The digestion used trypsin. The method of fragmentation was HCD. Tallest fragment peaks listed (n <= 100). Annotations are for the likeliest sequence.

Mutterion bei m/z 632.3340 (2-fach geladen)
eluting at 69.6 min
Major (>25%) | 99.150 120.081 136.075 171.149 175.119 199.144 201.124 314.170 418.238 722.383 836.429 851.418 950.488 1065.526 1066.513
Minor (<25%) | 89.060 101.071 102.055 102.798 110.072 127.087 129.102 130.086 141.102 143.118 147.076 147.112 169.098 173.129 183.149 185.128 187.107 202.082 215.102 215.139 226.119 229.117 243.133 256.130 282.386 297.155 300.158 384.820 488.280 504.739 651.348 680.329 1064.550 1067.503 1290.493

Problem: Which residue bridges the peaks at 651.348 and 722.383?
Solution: The separation is 71.035, consistent with alanine (A) at residue mass 71.037.

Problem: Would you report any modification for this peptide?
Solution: Nope.

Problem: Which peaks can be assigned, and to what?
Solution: 171.149 (a2+), 1065.526 (y9+), 175.119 (y1+), 136.075 (Y immonium), 201.124 (internal VE-CO), 314.170 (b3+), 199.144 (b2+), 722.383 (y6+), 851.418 (y7+), 950.488 (y8+), 215.102 (internal VD), 187.107 (internal VD-CO), 488.280 (y4+), 651.348 (y5+), 300.158 (internal VEA), 215.139 (internal LE-CO), 243.133 (internal LE), 102.055 (E immonium), 229.117 (internal VE), 185.128 (internal AL)

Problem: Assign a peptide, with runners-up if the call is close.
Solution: VVDVEAYALER
Match probability: 99%
Next best: none

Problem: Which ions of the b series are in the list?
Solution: b2 and b3.